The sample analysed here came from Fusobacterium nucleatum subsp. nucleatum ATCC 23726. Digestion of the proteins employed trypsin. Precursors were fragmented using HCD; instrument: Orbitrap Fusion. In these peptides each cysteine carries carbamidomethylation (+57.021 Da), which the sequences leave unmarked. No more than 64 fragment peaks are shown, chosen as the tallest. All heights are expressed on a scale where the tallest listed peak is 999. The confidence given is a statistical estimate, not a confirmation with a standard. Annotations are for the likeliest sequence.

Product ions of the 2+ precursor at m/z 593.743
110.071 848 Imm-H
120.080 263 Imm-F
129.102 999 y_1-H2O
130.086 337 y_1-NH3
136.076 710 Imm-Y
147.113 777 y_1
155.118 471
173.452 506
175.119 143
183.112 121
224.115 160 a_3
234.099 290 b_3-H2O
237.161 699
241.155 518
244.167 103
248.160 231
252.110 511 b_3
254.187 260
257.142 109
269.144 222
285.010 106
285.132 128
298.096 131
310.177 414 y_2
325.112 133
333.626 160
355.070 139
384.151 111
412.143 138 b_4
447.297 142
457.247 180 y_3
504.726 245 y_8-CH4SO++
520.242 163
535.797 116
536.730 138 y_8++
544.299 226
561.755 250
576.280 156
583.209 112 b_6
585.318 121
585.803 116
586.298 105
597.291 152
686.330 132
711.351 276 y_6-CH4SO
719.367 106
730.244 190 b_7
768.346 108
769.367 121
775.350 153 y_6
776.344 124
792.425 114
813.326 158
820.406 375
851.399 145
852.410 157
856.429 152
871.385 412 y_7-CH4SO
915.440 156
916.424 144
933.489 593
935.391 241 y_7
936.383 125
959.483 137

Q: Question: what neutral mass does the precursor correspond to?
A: A neutral mass of 1185.471 Da follows from (m/z − 1.00728) × 2.

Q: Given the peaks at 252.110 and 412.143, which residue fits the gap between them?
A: Gap of 160.033 observed, consistent with residue mass 160.031 for cysteine (C) with carbamidomethylation.

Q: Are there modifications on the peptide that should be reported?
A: Yes, namely oxidation on M7.

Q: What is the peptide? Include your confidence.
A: GGHCGNM[+15.9949]FYK
Assignment confidence: 0.99